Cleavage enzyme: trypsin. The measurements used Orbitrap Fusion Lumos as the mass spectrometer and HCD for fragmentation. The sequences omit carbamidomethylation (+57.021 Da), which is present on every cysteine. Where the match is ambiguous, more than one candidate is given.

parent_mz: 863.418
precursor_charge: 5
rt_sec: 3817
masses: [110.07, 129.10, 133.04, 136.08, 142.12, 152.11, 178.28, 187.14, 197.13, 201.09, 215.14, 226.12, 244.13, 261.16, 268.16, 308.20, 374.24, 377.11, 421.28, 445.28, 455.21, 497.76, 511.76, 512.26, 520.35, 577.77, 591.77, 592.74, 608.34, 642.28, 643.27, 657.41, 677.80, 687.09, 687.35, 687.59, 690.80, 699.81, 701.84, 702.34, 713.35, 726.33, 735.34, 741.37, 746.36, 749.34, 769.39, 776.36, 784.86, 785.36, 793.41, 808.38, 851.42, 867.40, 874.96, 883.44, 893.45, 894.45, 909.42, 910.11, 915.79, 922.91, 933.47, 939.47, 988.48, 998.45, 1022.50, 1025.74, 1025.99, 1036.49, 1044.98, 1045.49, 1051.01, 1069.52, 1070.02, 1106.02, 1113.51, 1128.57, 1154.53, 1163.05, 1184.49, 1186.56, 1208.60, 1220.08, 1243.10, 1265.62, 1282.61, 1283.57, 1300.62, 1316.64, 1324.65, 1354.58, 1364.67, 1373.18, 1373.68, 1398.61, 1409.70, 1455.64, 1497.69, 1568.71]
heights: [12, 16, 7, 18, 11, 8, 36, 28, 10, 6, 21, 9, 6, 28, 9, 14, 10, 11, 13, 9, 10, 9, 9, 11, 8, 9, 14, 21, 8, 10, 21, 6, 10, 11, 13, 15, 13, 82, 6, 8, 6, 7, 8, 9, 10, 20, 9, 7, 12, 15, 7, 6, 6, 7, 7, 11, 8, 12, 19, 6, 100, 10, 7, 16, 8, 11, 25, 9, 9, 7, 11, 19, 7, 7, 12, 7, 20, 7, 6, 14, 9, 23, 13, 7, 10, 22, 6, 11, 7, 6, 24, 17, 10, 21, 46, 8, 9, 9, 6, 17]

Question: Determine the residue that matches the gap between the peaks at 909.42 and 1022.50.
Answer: gap=113.08; residue=leucine or isoleucine (L/I); residue mass=113.08

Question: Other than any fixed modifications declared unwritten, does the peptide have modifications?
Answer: No modifications to list.

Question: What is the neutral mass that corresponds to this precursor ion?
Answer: 4312.054 Da. Working: subtract the proton mass 1.00728 from the m/z, then multiply by 5.

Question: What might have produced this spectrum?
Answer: {"LTADAHHYLCTDVAPPLIVHNIQNGCHGPICTEYAINK": "almost certain"}

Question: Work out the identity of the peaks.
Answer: immonium H (110.07), y_1-H2O (129.10), immonium C(cam) (133.04), immonium Y (136.08), a_2 (187.14), b_2-H2O (197.13), b_2 (215.14), y_2-NH3 (244.13), y_2 (261.16), b_3-H2O (268.16), int. PPL (308.20), y_3 (374.24), int. CTD (377.11), int. PPLI (421.28), y_4 (445.28), b_8^2 (455.21), b_9^2 (511.76), b_9^2 M+1 (512.26), int. PPLIV (520.35), b_10^2 (591.77), y_5 (608.34), int. PPLIVH (657.41), b_12-H2O^2 (690.80), b_12^2 (699.81), y_12^2 (701.84), y_12^2 M+1 (702.34), b_7 (746.36), b_13^2 (749.34), b_14^2 (784.86), b_14^2 M+1 (785.36), y_15^2 (867.40), y_23^3 (883.44), b_8 (909.42), y_24^3 (915.79), y_16-NH3^2 (922.91), y_25^3 (939.47), y_8 (998.45), b_9 (1022.50), y_18^2 (1044.98), y_18^2 M+1 (1045.49), y_19^2 (1113.51), y_20-NH3^2 (1154.53), y_20^2 (1163.05), y_10 (1208.60), y_11 (1265.62), y_23^2 (1324.65), y_24-NH3^2 (1364.67), y_24^2 (1373.18), y_24^2 M+1 (1373.68), b_12 (1398.61), b_14 (1568.71)

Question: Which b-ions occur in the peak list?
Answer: b2, b7, b8, b9, b10, b12, b13 and b14.

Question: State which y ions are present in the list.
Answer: y2, y3, y4, y5, y8, y10, y11, y12, y15, y18, y19, y20, y23, y24 and y25.